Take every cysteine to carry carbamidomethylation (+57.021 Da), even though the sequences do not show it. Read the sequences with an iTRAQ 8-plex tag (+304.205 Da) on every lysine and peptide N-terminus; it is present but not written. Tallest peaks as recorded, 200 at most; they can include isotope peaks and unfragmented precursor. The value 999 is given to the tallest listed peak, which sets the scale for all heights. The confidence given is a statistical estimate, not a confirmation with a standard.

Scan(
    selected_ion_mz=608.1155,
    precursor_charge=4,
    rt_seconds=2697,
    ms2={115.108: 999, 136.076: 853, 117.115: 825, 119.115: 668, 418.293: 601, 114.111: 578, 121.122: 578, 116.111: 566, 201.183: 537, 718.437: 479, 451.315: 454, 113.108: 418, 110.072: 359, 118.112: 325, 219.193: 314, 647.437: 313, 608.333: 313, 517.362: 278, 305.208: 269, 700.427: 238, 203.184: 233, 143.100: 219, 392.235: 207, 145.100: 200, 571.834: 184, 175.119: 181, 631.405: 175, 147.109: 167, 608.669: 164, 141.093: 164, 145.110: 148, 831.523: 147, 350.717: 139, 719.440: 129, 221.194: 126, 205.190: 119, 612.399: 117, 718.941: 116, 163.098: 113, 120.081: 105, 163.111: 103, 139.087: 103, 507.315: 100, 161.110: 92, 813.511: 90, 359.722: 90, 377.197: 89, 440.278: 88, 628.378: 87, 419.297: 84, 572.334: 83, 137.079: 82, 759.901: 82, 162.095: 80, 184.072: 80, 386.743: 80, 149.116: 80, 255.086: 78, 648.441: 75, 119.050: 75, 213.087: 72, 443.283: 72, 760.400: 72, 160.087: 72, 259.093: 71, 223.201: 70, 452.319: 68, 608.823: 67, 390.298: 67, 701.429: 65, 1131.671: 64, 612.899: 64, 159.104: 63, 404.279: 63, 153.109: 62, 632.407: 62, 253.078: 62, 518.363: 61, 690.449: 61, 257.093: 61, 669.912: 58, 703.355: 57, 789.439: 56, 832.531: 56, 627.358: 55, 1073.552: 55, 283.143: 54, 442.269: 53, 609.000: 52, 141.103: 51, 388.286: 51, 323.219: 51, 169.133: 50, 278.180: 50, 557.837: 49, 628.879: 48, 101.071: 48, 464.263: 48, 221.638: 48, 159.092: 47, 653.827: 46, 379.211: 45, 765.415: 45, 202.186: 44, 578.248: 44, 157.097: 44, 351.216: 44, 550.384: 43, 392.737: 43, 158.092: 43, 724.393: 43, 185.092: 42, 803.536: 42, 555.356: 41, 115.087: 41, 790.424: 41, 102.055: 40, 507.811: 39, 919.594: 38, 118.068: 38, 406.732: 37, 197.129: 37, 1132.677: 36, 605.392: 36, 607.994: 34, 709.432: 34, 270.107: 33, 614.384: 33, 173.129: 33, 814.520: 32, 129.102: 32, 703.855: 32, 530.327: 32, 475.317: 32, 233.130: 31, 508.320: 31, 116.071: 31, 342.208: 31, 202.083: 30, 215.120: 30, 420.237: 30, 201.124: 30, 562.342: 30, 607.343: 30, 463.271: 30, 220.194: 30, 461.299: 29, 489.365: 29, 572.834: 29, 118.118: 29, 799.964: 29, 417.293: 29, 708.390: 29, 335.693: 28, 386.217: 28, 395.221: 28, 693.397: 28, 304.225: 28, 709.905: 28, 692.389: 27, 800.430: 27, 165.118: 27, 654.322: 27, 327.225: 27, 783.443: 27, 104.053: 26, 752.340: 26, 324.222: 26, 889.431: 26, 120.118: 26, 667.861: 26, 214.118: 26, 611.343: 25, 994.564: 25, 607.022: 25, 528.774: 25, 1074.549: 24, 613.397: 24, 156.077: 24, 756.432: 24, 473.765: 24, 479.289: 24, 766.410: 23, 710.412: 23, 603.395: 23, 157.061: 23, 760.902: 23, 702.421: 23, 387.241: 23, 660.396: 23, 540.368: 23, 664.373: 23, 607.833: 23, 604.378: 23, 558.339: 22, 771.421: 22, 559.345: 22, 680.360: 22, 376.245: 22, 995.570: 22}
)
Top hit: LVNSLYPDGSKPVK, probability 99%
PTMs: only the fixed ones
Share of listed intensity explained: 51%
Bond coverage: 12 of 13
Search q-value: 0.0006
Protein: Transgelin (TAGLN, Q01995)
Location: 65-78
Stretches of unproven order: G9-S10
Fragment annotation: y1 at 451.315; y2 at 550.384; y3 at 647.437; y4 2+ at 540.368; y6 2+ at 612.399; y7 2+ at 669.912; y8 3+ at 479.289; y9 2+ at 799.964; b1 at 418.293; b2 at 517.362; b3 at 631.405; b4 at 718.437; b5 at 831.523; y6-H2O 2+ at 603.395; y8-H2O 2+ at 709.432; b3-NH3 at 614.384; b4-H2O at 700.427; b5-H2O at 813.511; a1 at 390.298; a2 at 489.365; int(PDG) at 270.107; int(DGSK) at 692.389; int(PDGSK) at 789.439; Imm-Y at 136.076; intact tag at 305.208; tag reporter at 113.108; tag reporter at 114.111; tag reporter at 115.108; tag reporter at 116.111; tag reporter at 117.115; tag reporter at 118.112; tag reporter at 118.118; tag reporter at 119.115; tag reporter at 120.118; tag reporter at 121.122; Imm-Y isotope at 137.079; b1 isotope at 419.297; y1 isotope at 452.319; b2 isotope at 518.363; y6 2+ isotope at 612.899; y6 2+ 2nd isotope at 613.397; b3 isotope at 632.407; y3 isotope at 648.441; b4-H2O isotope at 701.429; b4 isotope at 719.440; b5-H2O isotope at 814.520; b5 isotope at 832.531

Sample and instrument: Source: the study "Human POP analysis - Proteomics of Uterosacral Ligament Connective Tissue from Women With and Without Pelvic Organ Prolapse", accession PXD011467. The sample was sourced from Homo sapiens. Conditions of this sample: material: uterosacral ligament connective tissue. The proteins had been digested by trypsin. For these measurements the instrument was Q Exactive.